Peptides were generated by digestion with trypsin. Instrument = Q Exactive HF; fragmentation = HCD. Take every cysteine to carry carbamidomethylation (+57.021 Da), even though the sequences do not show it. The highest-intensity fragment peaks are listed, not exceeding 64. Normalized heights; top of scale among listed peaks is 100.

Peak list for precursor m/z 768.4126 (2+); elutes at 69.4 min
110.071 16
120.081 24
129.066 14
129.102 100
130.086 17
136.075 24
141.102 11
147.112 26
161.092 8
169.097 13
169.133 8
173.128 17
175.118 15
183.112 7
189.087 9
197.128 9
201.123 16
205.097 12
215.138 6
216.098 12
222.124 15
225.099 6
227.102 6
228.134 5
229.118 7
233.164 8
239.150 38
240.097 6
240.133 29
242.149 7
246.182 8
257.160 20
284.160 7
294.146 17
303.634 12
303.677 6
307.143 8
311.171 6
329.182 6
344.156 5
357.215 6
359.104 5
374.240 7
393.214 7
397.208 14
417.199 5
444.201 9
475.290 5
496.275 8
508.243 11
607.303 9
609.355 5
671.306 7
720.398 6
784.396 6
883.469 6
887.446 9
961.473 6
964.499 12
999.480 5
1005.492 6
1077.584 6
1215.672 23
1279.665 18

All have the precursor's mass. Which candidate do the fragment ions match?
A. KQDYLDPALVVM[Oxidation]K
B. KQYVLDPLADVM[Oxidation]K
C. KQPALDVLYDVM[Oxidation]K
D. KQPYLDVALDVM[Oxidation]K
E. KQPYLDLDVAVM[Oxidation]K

C.

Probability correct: 0.90
Marked peaks:
- y1, 147.112
- y2, 294.146
- y3, 393.214
- y4, 508.243
- y5, 671.306
- y6, 784.396
- y7, 883.469
- y11, 1279.665
- b2, 257.160
- y1-H2O, 129.102
- y1-NH3, 130.086
- b2-H2O, 239.150
- b2-NH3, 240.133
- internal PALD, 397.208
- internal PALDV, 496.275
- internal PALDVL, 609.355
- imm. Y, 136.075